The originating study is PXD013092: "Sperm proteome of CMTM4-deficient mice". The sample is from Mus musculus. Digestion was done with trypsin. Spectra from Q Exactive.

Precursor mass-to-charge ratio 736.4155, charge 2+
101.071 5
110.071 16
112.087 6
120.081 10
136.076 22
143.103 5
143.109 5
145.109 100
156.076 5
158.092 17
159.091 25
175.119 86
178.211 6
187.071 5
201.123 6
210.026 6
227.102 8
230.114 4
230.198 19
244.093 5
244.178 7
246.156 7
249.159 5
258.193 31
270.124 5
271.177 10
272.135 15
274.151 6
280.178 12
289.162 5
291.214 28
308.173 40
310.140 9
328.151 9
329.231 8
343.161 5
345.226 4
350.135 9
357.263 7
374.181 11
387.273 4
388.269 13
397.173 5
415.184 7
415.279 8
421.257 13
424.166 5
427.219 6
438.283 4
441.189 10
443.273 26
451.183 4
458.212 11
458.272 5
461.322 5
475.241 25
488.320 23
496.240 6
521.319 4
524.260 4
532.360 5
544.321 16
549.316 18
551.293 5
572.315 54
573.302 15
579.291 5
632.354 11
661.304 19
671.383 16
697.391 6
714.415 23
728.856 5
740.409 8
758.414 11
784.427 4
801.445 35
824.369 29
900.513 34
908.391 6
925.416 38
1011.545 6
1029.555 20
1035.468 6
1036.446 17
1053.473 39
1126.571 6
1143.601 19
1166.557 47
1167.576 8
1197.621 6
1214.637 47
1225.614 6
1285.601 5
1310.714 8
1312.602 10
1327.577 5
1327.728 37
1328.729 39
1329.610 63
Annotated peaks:
175.119  y1+
387.273  y3+
488.320  y4+
714.415  y6+
801.445  y7+
900.513  y8+
1029.555  y9+
1143.601  y10+
1214.637  y11+
258.193  b1+
329.231  b2+
443.273  b3+
572.315  b4+
671.383  b5+
758.414  b6+
158.092  y1-NH3+
271.177  y2-NH3+
697.391  y6-NH3+
1011.545  y9-H2O+
1126.571  y10-NH3+
740.409  b6-H2O+
230.198  a1+
415.279  a3+
544.321  a4+
310.140  int. PET-H2O
328.151  int. PET
343.161  int. NEV
415.184  int. SPET
427.219  int. PETV
112.087  imm(R-NH3)
145.109  tag ion
Interpretation: [+144.1021]-LANEVSPETVLR [0.99]
Modified residues: an iTRAQ 4-plex tag on the N-terminus
Chemical formula: C61[13C]3H110N17[15N]O21
Precursor mass error: +0.0 ppm
Cleavages seen: 9 of 11
Taxon: Mus musculus
Peptide ends: one end was not made by the enzyme